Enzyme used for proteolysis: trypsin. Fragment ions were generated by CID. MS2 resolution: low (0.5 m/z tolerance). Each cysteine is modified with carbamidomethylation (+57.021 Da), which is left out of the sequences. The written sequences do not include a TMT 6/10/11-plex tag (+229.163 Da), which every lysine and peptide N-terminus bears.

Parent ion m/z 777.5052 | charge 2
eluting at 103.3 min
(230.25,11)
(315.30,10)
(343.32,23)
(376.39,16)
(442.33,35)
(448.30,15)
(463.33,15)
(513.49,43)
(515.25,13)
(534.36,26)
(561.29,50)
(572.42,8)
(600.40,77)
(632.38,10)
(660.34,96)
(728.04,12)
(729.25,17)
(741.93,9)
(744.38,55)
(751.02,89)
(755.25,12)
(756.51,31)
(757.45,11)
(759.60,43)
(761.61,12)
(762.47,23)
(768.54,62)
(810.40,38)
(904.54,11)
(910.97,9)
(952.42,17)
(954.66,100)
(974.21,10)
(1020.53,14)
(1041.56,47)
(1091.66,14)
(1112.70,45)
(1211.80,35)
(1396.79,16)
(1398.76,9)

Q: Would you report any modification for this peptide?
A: Negative.

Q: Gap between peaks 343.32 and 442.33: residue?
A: It works out to 99.01, which fits valine (V) (residue mass 99.07).

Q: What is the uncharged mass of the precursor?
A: 1552.996 Da [(m/z − 1.00728) × 2].

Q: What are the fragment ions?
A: 376.39 (y1 +K), 463.33 (y2 +S), 534.36 (y3 +A), 744.38 (y5 +PI), 954.66 (y7 +PL), 1041.56 (y8 +S), 1112.70 (y9 +A), 1211.80 (y10 +V), 343.32 (b1 +L), 442.33 (b2 +V), 513.49 (b3 +A), 600.40 (b4 +S), 810.40 (b6 +PL), 1020.53 (b8 +PI), 1091.66 (b9 +A), 315.30 (a1), 572.42 (a4), 768.54 (prec-18^2)

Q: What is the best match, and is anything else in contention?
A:
#1 LVASPLPIASK 0.99

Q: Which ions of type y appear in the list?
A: y1, y2, y3, y5, y7, y8, y9 and y10.

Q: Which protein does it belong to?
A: Adenomatous polyposis coli protein 2 (Apc2, Q9Z1K7), residues 1034 to 1044.

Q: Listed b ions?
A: b1, b2, b3, b4, b6, b8 and b9.

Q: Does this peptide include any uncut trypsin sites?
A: Missed sites: 0.